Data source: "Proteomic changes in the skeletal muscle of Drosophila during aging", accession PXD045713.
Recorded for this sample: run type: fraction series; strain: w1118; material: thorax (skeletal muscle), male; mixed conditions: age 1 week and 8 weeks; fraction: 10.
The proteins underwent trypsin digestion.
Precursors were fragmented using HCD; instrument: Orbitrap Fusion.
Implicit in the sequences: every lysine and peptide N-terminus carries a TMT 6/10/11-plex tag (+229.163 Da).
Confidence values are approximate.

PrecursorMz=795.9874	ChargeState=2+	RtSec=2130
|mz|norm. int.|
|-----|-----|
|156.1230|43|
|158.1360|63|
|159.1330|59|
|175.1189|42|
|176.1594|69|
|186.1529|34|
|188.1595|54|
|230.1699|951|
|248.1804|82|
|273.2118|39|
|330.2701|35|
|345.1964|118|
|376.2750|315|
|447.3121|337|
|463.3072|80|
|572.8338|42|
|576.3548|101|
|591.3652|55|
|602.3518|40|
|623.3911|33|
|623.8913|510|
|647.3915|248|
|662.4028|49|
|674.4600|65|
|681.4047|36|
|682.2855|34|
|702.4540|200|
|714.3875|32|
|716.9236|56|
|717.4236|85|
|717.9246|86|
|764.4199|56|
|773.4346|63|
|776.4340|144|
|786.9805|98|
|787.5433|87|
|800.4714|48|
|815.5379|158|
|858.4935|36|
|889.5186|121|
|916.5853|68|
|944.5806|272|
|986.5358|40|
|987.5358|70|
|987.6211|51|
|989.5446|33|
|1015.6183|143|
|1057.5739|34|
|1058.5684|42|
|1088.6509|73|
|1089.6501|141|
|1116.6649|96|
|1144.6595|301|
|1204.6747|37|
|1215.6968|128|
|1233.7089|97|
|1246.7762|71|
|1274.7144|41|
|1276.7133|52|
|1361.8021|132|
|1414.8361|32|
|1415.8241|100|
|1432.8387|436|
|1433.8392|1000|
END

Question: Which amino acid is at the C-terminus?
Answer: Lysine (K).

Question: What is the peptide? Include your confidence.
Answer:
- DKLEAEAK: confident

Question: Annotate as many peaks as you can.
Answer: y1 (376.2750), y2 (447.3121), y3 (576.3548), y4 (647.3915), y5 (776.4340), y6 (889.5186), y7 (1246.7762), y7++ (623.8913), b1 (345.1964), b2 (702.4540), b3 (815.5379), b4 (944.5806), b5 (1015.6183), b6 (1144.6595), b6++ (572.8338), b7 (1215.6968), a2 (674.4600), a3 (787.5433), a4 (916.5853), a5 (987.6211), a6 (1116.6649), p-H2O++ (786.9805), whole tag (230.1699)

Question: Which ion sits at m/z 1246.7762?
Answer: The ion y7 accounts for m/z 1246.7762: the last 7 residues (KLEAEAK), charge 1+.

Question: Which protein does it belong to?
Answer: RH52661p (Bbd, Q8IGD1), residues 209 to 216 (shared; other genes: 2).

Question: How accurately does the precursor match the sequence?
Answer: Since the calculated m/z is 795.9871, the error works out to +0.3 ppm.

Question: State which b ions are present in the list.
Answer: b1, b2, b3, b4, b5, b6 and b7.